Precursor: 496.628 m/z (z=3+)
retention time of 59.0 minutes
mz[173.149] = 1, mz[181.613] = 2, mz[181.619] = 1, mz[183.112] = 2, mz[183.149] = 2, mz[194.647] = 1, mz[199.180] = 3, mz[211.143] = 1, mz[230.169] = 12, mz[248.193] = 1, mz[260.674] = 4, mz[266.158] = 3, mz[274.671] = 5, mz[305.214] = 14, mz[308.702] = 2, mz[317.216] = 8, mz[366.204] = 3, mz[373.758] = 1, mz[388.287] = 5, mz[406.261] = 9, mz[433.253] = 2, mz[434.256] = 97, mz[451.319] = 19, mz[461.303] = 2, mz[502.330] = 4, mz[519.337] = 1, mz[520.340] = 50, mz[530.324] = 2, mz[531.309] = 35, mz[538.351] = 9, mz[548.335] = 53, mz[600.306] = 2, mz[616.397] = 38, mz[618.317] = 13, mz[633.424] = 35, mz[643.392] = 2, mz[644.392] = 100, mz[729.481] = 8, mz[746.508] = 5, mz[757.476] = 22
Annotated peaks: 451.32 is y1 +K(tmtpro), 618.32 is y2 +S(ph), 366.20 is y3++ +I, 434.26 is b1 +(tmtpro)-E, 531.31 is b2 +P, 644.39 is b3 +L, 757.48 is b4 +I, 520.34 is y2-H3PO4, 600.31 is y2-H2O, 260.67 is y2-H3PO4++, 633.42 is y3-H3PO4, 317.22 is y3-H3PO4++, 746.51 is y4-H3PO4, 373.76 is y4-H3PO4++, 406.26 is a1, 616.40 is a3, 729.48 is a4, 183.15 is internal PL-CO, 211.14 is internal PL, 305.21 is cleaved tag
ID: (tmtpro)-EPLIIS(ph)K(tmtpro) - 0.70; (tmtpro)-EPLILS(ph)K(tmtpro) - 0.25

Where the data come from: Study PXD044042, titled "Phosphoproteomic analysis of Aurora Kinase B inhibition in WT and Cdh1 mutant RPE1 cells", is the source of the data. organism=Homo sapiens. Sample details: strain: RPE1; material: cells; tmt mix: wild type and Cdh1 mutant, barasertib and untreated. Cleavage enzyme: trypsin. The instrument was Orbitrap Eclipse, and the fragmentation method was HCD.